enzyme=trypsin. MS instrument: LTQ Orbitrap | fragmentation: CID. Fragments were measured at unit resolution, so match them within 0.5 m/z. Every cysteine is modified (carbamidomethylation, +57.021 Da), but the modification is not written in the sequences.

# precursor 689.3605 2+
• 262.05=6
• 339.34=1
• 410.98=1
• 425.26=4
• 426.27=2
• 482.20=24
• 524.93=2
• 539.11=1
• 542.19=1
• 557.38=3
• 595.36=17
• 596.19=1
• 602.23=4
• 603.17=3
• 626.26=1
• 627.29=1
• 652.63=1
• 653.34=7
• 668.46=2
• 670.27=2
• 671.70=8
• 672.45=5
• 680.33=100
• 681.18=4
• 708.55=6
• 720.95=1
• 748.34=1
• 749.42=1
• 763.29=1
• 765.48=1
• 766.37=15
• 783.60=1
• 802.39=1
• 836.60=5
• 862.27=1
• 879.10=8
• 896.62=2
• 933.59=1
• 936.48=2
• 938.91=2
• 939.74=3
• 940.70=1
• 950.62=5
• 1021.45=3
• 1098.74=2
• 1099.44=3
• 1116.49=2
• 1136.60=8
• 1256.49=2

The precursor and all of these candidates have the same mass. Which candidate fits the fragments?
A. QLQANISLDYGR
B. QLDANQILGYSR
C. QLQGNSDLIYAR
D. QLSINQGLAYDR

QLDANQILGYSR, choice B. Compare the matched b and y ions: 2 for A, 14 for B, 1 for C and 3 for D.

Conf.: firm, 99%
Annotation: 262.05 = y2 | 425.26 = y3 | 482.20 = y4 | 595.36 = y5 | 596.19 = y5 iso1 | 653.34 = b6-NH3 | 680.33 = parent-H2O^2 | 708.55 = y6 | 766.37 = b7-NH3 | 836.60 = y7 | 950.62 = y8 | 1021.45 = y9 | 1099.44 = b10-NH3 | 1116.49 = b10 | 1136.60 = y10